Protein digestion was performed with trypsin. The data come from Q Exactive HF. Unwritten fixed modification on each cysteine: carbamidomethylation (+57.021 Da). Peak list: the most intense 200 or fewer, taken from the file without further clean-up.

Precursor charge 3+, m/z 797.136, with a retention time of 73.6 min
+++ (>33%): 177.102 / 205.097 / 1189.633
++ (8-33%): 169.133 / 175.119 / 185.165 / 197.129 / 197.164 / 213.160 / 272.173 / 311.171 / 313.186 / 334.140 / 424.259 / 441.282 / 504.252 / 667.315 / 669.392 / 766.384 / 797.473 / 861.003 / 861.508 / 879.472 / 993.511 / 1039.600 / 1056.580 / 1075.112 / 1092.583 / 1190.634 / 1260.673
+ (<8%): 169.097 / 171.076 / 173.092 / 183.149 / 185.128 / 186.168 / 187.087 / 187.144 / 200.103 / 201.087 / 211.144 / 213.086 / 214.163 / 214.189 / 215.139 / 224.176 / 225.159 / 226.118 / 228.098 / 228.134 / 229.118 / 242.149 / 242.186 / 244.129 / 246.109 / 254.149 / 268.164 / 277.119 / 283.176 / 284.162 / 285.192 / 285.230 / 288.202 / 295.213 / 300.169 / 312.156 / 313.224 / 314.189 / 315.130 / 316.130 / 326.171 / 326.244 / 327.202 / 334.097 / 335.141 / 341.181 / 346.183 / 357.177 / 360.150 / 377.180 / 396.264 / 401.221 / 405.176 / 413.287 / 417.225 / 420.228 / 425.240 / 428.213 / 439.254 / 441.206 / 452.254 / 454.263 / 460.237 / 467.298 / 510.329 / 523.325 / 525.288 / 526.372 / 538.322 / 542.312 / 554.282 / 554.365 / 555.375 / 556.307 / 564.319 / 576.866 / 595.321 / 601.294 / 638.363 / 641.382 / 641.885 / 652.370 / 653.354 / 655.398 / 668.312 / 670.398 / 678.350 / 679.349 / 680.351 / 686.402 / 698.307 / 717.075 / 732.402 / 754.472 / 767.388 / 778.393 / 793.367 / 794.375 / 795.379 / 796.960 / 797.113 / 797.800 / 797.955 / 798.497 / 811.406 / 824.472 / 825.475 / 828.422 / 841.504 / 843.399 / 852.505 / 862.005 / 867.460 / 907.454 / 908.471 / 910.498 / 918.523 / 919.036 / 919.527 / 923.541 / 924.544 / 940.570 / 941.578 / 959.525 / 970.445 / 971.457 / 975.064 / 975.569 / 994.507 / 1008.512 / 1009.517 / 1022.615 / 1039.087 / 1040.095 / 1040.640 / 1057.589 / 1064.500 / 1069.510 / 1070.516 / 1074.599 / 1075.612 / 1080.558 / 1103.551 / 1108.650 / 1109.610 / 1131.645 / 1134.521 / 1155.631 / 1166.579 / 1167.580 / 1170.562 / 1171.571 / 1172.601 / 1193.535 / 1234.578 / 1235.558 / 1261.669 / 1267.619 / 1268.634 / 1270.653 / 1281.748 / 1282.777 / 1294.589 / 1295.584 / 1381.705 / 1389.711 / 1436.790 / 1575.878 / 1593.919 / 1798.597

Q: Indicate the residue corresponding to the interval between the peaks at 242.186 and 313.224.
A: The spacing comes out at 71.038. That corresponds to alanine (A), residue mass 71.037.

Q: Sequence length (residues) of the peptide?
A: It has 22 residues.

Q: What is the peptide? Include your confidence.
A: KLAGALDKPVDEIVVSVLNRPR - confident

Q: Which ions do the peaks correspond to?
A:
175.119	y1
272.173	y2
542.312	y4
655.398	y5
754.472	y6
841.504	y7
940.570	y8
576.866	y10++
1281.748	y11
641.382	y11++
861.003	y15++
918.523	y16++
975.064	y17++
1039.087	y19++
1074.599	y20++
242.186	b2
313.224	b3
441.282	b5
554.365	b6
669.392	b7
1108.650	b11
525.288	y4-NH3
638.363	y5-NH3
824.472	y7-NH3
923.541	y8-NH3
1022.615	y9-NH3
1575.878	y14-NH3
852.505	y15-NH3++
224.176	b2-H2O
225.159	b2-NH3
295.213	b3-H2O
424.259	b5-NH3
652.370	b7-NH3
439.254	b9-NH3++
214.189	a2
285.230	a3
413.287	a5
526.372	a6
641.885	y11++ M+1
670.398	b7 M+1
825.475	y7-NH3 M+1
861.508	y15++ M+1
862.005	y15++ M+2
924.544	y8-NH3 M+1
941.578	y8 M+1
975.569	y17++ M+1
Likely co-fragmented peptide: GFEAPVNLVYSAGNR (2+), giving b2 205.097, b3 334.140, y3 346.183, b4 405.176, y5 504.252, b6 601.294, y6 667.315, y7 766.384, b8 828.422, y8 879.472, y9 993.511, y10 1092.583, y11 1189.633, y12 1260.673, y13 1389.711